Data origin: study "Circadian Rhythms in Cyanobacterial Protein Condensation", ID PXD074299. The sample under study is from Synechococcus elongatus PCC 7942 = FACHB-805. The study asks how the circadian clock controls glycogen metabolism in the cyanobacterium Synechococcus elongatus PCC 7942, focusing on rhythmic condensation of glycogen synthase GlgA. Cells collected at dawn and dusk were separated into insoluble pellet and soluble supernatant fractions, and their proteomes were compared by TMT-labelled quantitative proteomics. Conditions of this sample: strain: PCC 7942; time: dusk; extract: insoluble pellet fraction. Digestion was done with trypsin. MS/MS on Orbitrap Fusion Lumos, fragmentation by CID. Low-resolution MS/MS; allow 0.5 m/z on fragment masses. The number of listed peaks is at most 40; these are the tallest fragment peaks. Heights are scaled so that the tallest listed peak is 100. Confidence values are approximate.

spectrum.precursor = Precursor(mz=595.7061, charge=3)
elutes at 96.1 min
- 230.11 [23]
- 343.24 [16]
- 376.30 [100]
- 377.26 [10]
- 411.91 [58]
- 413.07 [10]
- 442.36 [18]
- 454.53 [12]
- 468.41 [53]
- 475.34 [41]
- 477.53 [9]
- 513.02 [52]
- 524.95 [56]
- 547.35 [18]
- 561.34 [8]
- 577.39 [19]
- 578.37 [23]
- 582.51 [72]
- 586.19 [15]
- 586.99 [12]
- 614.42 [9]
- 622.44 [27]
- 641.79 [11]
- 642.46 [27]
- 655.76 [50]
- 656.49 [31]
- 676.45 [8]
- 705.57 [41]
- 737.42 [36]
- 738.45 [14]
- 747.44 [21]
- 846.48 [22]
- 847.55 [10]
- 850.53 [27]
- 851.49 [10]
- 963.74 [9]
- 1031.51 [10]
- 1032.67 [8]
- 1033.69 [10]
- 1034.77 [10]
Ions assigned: 376.30 y1; 582.51 b9(2+); 411.91 b6(2+); 524.95 b8(2+); 468.41 b7(2+); 655.76 b10(2+); 705.57 b11(2+); 475.34 y2; 737.42 y4; 622.44 y3; 850.53 y5; 577.39 y8-H2O(2+); 343.24 b1; 738.45 y4 13C; 377.26 y1 13C; 851.49 y5 13C; 1034.77 y7; 614.42 b4; 963.74 y6
Proposed sequence: [TMT6plex]-LSLAHAILDFVK[TMT6plex]
Estimated probability: 0.99
PTMs: a TMT 6/10/11-plex tag on the N-terminus and a TMT 6/10/11-plex tag on K12 | Elemental formula: C79[13C]8H143N17[15N]2O20 | Bond coverage: 9 of 11 | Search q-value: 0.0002